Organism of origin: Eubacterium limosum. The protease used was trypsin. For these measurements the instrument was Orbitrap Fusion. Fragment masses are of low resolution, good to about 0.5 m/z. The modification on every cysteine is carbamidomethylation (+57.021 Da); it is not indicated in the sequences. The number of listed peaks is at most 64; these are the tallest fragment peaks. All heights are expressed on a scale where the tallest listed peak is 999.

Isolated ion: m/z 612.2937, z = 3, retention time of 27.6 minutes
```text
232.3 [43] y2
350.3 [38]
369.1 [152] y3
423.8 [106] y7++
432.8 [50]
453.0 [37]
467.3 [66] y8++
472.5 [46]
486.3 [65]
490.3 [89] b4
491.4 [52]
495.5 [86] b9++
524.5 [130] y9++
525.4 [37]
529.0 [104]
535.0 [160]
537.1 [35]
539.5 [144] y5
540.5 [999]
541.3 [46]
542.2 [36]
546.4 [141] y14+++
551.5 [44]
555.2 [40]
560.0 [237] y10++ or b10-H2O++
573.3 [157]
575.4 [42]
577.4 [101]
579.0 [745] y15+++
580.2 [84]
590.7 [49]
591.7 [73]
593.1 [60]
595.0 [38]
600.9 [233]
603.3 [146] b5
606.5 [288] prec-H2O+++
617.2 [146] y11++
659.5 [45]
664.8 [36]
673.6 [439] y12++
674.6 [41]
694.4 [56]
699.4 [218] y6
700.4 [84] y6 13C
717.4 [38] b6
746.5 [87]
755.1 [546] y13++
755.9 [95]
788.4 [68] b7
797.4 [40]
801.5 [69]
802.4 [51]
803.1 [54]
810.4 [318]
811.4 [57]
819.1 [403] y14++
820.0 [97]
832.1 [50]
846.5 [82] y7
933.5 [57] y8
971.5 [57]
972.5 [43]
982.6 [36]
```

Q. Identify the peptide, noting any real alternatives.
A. TPQYLNANSFCGLHGR
Certainty: almost certain

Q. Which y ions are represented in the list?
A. y2, y3, y5, y6, y7, y8, y9, y11, y12, y13, y14 and y15.

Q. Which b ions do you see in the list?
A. b4, b5, b6, b7 and b9.

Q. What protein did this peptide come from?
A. 2-oxoacid:ferredoxin oxidoreductase subunit beta (PTZ04_11625, A0ABT5UTS4), residues 50 to 65; the same sequence is also encoded elsewhere (other genes: 2).